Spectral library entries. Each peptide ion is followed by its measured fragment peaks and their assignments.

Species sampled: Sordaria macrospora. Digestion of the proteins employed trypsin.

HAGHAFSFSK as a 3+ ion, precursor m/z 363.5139
79.037/1
82.739/2
84.081/65 (imm. K-NH3)
86.097/2
86.742/1
91.010/2
101.108/3 (imm. K)
110.072/89 (imm. H)
120.081/99 (imm. F)
126.407/2
126.423/2
129.102/52 (y1-H2O)
130.086/35 (y1-NH3)
138.066/1
147.113/27 (y1)
167.093/7 (int. GH-CO)
179.571/1
181.108/5 (a2)
188.098/54
191.119/11 (int. AF-CO)
195.087/2 (int. GH)
197.462/7
198.125/2
198.978/2
199.107/3
207.113/15 (int. FS-CO)
209.103/22 (b2)
216.135/14 (y2-H2O)
217.096/2 (int. FS-H2O)
219.112/3 (int. AF)
219.600/2
223.616/4
234.145/36 (y2)
235.108/16 (int. FS)
237.613/13 (b5++)
238.130/3 (a3)
248.114/9 (b3-H2O)
266.125/19 (b3)
288.135/2
294.120/10
297.150/17
304.131/2
309.380/2
311.148/11 (b6++)
322.136/2
337.162/4 (int. AGHA)
345.658/17 (b7-H2O++)
354.662/14 (b7++)
365.152/3
375.189/16 (a4)
381.213/11 (y3)
403.184/100 (b4)
414.200/4
446.224/8 (a5)
468.244/34 (y4)
474.222/29 (b5)
476.235/3 (y9++)
597.298/3 (y5-H2O)
615.312/20 (y5)
621.290/3 (b6)
686.350/20 (y6)
690.310/6 (b7-H2O)
708.317/4 (b7)
901.338/3
Posterior probability: 0.99

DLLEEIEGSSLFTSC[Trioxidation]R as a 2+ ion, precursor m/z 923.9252
129.101/2
136.076/2
159.092/3
169.132/2
175.119/72 (y1)
201.123/29 (a2)
208.758/2
215.139/3 (int. LE-CO)
229.118/56 (b2)
241.083/3 (int. EE-H2O)
243.133/23 (int. LE)
259.092/14 (int. EE)
301.793/5
326.112/46 (y2)
342.201/24 (b3)
354.165/4 (int. LEE-H2O)
356.217/3 (int. LLE)
358.162/8
372.176/23 (int. LEE)
395.138/3 (y3-H2O)
408.211/2
413.144/57 (y3)
432.216/2
441.199/3
452.159/2
469.198/4
471.244/23 (b4)
485.257/4 (int. LLEE)
487.202/4
496.184/6 (y4-H2O)
514.107/1
514.192/100 (y4)
524.178/7
551.345/2
572.296/4 (a5)
582.279/5 (b5-H2O)
600.283/31 (b5)
643.250/28 (y5-H2O)
661.260/70 (y5)
713.371/5 (b6)
774.348/18 (y6)
777.424/3
843.366/3 (y7-H2O)
861.377/13 (y7)
896.518/3
948.399/4 (y8)
987.410/6 (y9-H2O)
1005.426/13 (y9)
1247.538/5
1565.088/3
1875.992/3
Posterior probability: 0.90

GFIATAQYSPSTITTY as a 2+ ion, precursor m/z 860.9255
120.079/29 (imm. F)
130.087/14
136.076/27 (imm. Y)
157.098/14 (int. SP-CO)
165.055/11
173.092/13 (int. AT)
175.107/29 (int. TT-CO)
177.102/20 (a2)
182.081/54 (y1)
185.092/19 (int. SP)
197.129/10
203.102/83 (int. TT)
205.097/38 (b2)
237.123/13
250.117/15
265.119/14 (y2-H2O)
268.130/26 (int. PST-H2O)
273.159/14
276.135/10
283.129/100 (y2)
286.141/13 (int. PST)
298.177/19
318.181/68 (b3)
322.138/17
348.157/15 (int. YSP)
355.161/15
359.171/17
366.168/12 (y3-H2O)
371.229/14
377.183/12
381.213/17
384.176/18 (y3)
389.218/34 (b4)
399.224/20 (int. PSTI)
430.208/11
462.268/10 (a5)
468.247/26
472.257/23 (b5-H2O)
482.260/24
486.255/15
490.269/19 (b5)
500.280/16
543.292/43 (b6-H2O)
561.305/18 (b6)
565.297/10
569.292/14
583.307/12
613.297/10
616.342/9
631.311/12
670.344/11
689.358/11 (b7)
746.373/18
782.394/38 (y7)
833.401/10
834.418/18 (b8-H2O)
852.419/19 (b8)
869.418/15 (y8)
921.446/23 (b9-H2O)
931.448/12
939.454/24 (b9)
1188.574/9
1206.563/12 (b12-H2O)
1255.637/12
Posterior probability: 0.99

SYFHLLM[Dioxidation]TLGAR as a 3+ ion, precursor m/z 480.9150
110.071/19 (imm. H)
120.081/10 (imm. F)
129.102/3
136.043/6
136.075/32 (imm. Y)
158.092/9 (y1-NH3)
166.062/6
175.119/21 (y1)
178.086/10
187.108/10
187.144/6
197.438/2
212.118/3
223.107/100 (a2)
223.156/6 (int. HL-CO)
237.090/2
246.155/5 (y2)
251.103/10 (b2)
251.150/9 (int. HL)
257.139/9 (int. FH-CO)
268.108/10
268.140/6
283.143/2
285.134/46 (int. FH)
286.151/7 (y3-NH3)
301.837/2
303.177/70 (y3)
367.205/6
398.218/23 (int. FHL)
416.262/24 (y4)
448.197/5 (int. YFH)
450.246/6
484.325/2
507.235/4 (a4)
513.279/5 (y9-H2O++)
517.308/29 (y5)
522.285/20 (y9++)
527.272/2
535.232/13 (b4)
561.274/2
578.309/3
586.818/2 (y10-H2O++)
595.822/9 (y10++)
597.315/7
620.314/6 (a5)
630.303/2 (b5-H2O)
631.390/5
648.311/19 (b5)
662.327/2 (y6-H2O)
674.328/8
677.346/2 (y11++)
680.339/31 (y6)
710.395/5
746.413/9
757.369/3
761.395/11 (b6)
775.406/3 (y7-H2O)
793.421/42 (y7)
797.424/5
888.497/5 (y8-H2O)
906.508/71 (y8)
924.431/13 (b7)
1007.462/8 (b8-H2O)
1025.475/6 (b8)
Posterior probability: 0.90